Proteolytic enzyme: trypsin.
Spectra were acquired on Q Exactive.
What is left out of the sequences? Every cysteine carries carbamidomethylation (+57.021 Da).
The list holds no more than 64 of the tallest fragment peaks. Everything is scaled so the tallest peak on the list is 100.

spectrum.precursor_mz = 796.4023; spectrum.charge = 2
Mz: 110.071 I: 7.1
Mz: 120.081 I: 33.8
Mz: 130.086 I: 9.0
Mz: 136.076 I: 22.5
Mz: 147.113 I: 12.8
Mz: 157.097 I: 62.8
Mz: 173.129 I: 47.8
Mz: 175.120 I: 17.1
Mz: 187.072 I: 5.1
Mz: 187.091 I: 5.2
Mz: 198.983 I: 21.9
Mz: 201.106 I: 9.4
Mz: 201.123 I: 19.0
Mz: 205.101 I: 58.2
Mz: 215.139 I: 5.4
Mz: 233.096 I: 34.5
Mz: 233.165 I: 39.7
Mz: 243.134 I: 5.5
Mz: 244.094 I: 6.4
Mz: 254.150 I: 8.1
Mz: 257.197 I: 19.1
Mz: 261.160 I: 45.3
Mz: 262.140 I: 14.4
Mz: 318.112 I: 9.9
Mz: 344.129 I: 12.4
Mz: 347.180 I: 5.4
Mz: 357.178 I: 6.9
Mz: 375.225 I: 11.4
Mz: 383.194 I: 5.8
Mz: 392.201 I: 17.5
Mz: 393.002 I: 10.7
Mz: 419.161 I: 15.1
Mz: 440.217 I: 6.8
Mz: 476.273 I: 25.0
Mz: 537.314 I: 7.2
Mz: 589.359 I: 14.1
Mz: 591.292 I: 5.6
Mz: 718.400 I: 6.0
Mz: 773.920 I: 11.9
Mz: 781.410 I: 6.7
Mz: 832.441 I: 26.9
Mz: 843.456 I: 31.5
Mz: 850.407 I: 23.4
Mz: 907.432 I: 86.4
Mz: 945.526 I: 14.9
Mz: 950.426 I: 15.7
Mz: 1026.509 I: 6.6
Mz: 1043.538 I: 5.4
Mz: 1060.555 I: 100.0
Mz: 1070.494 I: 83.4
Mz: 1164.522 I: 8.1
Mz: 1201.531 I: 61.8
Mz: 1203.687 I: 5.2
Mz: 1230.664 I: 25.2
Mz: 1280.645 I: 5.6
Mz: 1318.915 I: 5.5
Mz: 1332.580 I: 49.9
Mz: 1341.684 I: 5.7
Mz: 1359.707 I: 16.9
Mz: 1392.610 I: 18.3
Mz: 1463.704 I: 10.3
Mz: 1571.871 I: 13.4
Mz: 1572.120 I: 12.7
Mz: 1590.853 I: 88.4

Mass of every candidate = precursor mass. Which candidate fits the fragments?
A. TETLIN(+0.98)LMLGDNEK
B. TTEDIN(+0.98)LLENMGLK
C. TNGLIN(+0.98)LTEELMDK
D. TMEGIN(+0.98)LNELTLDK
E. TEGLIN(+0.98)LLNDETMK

Option: D; peptide: TMEGIN(+0.98)LNELTLDK. b and y ions matched: 1 for A, 2 for B, 2 for C, 13 for D and 2 for E.

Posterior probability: 99%
Explained peaks: y1 147.11, y2 262.14, y3 375.23, y4 476.27, y5 589.36, y6 718.40, y7 832.44, y8 945.53, y9 1060.56, y11 1230.66, y12 1359.71, b2 233.10, b4 419.16, y1-NH3 130.09, y9-NH3 1043.54, y12-H2O 1341.68, b3-H2O 344.13, a2 205.10, int MEG 318.11, int LNE 357.18